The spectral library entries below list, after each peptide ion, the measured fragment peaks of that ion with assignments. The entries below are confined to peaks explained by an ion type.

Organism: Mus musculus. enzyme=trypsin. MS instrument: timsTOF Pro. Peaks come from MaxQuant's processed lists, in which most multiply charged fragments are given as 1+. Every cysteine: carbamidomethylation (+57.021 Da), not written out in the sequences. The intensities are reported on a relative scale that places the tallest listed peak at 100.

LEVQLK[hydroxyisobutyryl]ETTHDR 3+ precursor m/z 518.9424
{243.139, 1} (b2)
{342.201, 2} (b3)
{438.235, 3} (y10+++)
{758.345, 3} (y6)
{972.480, 2} (y7)
{1085.561, 9} (y8)
{1213.624, 24} (y9)
{1312.684, 59} (y10)
{1424.718, 4} (y11-NH3)
{1441.731, 15} (y11)
{1554.815, 100} (p)
Certainty: 90%

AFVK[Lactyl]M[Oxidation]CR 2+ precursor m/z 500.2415
{219.112, 5} (b2)
{318.179, 4} (b3)
{335.149, 1} (y2)
{341.651, 2} (y4++)
{682.300, 60} (y4)
{781.369, 100} (y5)
{928.436, 10} (y6)
Certainty: 90%

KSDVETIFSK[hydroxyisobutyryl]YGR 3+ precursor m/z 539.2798
{387.205, 10} (b7++)
{395.204, 10} (y3)
{559.274, 8} (b5)
{609.336, 7} (y4)
{642.307, 12} (b6-H2O)
{660.319, 64} (b6)
{696.366, 70} (y5)
{755.387, 9} (b7-H2O)
{773.401, 63} (b7)
{825.422, 4} (y6-H2O)
{843.435, 100} (y6)
{920.470, 10} (b8)
{1007.505, 13} (b9)
{1057.569, 4} (y8)
Certainty: 90%